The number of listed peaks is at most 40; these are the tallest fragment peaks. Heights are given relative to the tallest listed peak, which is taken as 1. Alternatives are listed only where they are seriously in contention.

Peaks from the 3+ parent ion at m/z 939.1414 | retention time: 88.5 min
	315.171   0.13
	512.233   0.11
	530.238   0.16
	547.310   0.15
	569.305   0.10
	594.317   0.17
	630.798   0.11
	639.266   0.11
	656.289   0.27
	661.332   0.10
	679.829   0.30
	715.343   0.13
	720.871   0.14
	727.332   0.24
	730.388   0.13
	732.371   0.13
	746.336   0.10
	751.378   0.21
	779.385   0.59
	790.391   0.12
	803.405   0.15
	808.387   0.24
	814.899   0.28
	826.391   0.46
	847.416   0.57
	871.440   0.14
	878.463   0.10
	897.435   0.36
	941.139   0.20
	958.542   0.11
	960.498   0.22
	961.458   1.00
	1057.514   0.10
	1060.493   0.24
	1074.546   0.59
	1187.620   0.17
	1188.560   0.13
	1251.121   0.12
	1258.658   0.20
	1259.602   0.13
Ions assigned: no ion series assigned
Candidate: none found
Observed mass: 2814.402 Da

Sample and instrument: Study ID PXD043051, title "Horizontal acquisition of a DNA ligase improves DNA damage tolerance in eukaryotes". The origin of the sample is Adineta vaga. Conditions of this sample: material: whole animal soluble protein extract. Protein cleavage by trypsin. Data acquired on timsTOF Pro.